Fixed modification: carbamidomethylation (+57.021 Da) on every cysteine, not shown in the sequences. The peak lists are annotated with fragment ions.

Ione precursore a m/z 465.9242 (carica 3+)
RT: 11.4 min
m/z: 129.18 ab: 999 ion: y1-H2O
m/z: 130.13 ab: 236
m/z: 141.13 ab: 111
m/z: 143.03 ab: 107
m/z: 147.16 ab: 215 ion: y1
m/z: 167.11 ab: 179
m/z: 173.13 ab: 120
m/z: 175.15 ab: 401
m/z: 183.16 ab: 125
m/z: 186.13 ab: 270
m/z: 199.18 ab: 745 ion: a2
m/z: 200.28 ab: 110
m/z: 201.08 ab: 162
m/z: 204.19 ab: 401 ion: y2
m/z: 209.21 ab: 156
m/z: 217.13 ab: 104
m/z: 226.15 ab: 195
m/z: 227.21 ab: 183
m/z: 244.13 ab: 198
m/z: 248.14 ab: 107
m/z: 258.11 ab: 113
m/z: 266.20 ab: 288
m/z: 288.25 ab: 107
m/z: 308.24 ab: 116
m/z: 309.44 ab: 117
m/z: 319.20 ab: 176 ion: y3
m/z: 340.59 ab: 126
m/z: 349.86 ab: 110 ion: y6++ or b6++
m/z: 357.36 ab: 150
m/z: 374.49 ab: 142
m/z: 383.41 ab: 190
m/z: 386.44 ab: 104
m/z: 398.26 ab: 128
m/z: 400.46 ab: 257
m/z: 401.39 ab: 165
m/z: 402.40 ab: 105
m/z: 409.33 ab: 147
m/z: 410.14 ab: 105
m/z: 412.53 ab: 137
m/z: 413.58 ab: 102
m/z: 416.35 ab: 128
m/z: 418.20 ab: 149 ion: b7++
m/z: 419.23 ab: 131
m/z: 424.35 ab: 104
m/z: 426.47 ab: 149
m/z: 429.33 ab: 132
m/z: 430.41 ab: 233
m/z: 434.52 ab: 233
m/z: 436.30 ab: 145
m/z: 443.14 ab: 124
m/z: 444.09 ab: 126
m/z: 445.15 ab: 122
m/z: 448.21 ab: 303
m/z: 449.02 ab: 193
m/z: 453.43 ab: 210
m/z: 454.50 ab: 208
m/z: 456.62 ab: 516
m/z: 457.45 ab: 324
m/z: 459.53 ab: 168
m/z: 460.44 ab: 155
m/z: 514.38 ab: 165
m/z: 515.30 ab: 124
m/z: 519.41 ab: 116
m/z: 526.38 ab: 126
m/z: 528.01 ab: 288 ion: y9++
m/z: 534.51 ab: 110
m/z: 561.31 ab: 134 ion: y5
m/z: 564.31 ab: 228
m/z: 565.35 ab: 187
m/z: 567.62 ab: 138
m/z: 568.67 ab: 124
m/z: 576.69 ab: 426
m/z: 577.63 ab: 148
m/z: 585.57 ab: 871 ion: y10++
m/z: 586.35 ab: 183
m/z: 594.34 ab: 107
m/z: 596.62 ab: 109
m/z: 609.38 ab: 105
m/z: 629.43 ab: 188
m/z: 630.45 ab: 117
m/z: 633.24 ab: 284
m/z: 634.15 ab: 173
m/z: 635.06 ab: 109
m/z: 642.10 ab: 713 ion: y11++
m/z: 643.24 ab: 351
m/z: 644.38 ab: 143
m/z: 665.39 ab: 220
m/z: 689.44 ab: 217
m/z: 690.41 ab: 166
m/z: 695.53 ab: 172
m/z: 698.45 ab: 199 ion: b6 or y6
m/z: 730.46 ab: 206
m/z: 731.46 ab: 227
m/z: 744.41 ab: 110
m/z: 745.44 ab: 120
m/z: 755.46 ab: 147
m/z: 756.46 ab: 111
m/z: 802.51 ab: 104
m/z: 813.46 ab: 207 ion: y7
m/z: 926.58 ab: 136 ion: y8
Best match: LIDKIDHNKDGK
Certainty: 99%
Theoretical neutral mass: 1394.7518 Da; Mass error: -0.7 ppm; Matched intensity: 27%; Backbone bonds with an ion: 9 of 11; Protein's organism: Exaiptasia diaphana; Precursor neutral mass: 1394.751 Da

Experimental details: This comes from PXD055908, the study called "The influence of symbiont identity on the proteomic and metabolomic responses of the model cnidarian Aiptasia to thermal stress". Sample source (organism): Exaiptasia diaphana. Recorded for this sample: material: host tissue fraction (symbionts removed). The peptides result from digestion with trypsin. Spectra from Orbitrap Fusion Lumos, fragmentation method HCD. Fragment tolerance: 0.5 m/z.